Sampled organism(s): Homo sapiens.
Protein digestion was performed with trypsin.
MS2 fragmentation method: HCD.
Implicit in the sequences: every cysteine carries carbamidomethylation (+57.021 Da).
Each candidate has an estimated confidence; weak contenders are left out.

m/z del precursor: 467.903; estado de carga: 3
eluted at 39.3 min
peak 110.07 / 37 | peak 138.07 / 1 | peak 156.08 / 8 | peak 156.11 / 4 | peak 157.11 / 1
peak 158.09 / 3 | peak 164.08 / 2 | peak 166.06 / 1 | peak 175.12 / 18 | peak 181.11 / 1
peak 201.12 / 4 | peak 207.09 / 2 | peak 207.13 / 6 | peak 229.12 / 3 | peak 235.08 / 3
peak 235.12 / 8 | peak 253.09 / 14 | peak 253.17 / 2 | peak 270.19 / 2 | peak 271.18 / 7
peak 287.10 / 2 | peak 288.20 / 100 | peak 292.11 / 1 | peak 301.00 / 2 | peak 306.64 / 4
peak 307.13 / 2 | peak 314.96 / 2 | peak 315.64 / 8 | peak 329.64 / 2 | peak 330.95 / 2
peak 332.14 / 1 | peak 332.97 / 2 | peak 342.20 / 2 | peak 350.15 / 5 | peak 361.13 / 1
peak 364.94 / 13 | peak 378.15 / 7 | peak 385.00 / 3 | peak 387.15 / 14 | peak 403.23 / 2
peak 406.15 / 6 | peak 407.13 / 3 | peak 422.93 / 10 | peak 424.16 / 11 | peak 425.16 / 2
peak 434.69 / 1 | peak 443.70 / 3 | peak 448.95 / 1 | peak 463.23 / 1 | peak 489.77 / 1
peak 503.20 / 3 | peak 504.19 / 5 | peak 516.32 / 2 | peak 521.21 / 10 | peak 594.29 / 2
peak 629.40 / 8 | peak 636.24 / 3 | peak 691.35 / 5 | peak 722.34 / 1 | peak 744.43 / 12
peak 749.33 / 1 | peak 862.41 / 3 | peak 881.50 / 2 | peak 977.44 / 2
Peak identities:
m/z 110.07: imm H
m/z 157.11: y_1-H2O
m/z 158.09: y_1-NH3
m/z 175.12: y_1
m/z 201.12: internal DL-CO
m/z 207.13: internal PH-CO
m/z 229.12: internal DL
m/z 235.08: b_2-H2O
m/z 235.12: internal PH
m/z 253.09: b_2
m/z 270.19: y_2-H2O
m/z 271.18: y_2-NH3
m/z 287.10: internal N[+0.9840]GN
m/z 288.20: y_2
m/z 292.11: b_3-H2O
m/z 329.64: b_6^2
m/z 350.15: internal PHD
m/z 378.15: b_7-H2O^2
m/z 387.15: b_7^2
m/z 403.23: y_3
m/z 406.15: b_4-H2O
m/z 407.13: b_4-NH3
m/z 424.16: b_4
m/z 434.69: b_8-H2O^2
m/z 443.70: b_8^2
m/z 463.23: internal PHDL
m/z 489.77: y_8^2
m/z 503.20: b_5-H2O
m/z 504.19: b_5-NH3
m/z 516.32: y_4
m/z 521.21: b_5
m/z 629.40: y_5
m/z 691.35: internal PHDLLD
m/z 744.43: y_6
m/z 881.50: y_7
Assignment: HN[+0.9840]GNPHDLLDIR
Reliability: secure, 99%
Molecular formula: C59H92N20O20
From protein: Ectonucleoside triphosphate diphosphohydrolase 4 (ENTPD4, Q9Y227)
Protein positions: 110-121
Species: Homo sapiens
Neutral mass: 1400.687 Da
Residues whose order the peaks leave open: H1-N2, G3-N4